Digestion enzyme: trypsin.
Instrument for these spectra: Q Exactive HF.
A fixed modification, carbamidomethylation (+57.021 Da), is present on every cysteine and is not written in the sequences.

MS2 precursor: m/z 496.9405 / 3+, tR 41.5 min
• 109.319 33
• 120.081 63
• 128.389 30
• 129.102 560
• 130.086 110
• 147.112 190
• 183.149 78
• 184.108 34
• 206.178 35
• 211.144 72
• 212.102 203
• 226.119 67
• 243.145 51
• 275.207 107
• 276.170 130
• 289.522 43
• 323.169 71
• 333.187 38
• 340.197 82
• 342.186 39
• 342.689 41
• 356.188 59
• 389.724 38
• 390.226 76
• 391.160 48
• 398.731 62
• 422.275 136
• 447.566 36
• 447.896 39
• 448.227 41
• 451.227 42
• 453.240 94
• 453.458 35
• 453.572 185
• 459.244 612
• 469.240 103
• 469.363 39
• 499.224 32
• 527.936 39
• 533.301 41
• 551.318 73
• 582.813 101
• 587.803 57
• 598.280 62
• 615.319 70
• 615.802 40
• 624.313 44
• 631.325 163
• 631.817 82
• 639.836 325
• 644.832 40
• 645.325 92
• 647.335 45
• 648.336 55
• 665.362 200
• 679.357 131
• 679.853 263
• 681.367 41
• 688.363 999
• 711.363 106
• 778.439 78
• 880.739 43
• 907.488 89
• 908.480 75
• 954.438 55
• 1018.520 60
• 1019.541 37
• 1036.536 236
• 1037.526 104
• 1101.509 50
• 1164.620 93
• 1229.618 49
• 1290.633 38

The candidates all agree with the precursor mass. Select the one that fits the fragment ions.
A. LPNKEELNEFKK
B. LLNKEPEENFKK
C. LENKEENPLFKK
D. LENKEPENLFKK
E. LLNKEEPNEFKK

A, that is, LPNKEELNEFKK. Ion types: b and y; matched: 17 for A, 7 for B, 5 for C, 9 for D and 8 for E.

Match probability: 99%
What each peak is:
120.081  immonium F
129.102  y1-H2O
130.086  y1-NH3
147.112  y1
183.149  a2
184.108  int(PN-CO)
211.144  b2
212.102  int(PN)
243.145  int(NK)
275.207  y2
276.170  int(FK)
333.187  y5^2
340.197  int(PNK)
356.188  b6^2
389.724  y6^2
391.160  int(NEF)
422.275  y3
459.244  y11^3
469.240  int(PNKE)
533.301  y4-H2O
551.318  y4
582.813  y9^2
598.280  int(PNKEE)
631.325  y10-NH3^2
639.836  y10^2
648.336  y5-NH3
665.362  y5
679.357  y11-H2O^2
679.853  y11-NH3^2
688.363  y11^2
711.363  b6
778.439  y6
907.488  y7
1018.520  y8-H2O
1036.536  y8
1164.620  y9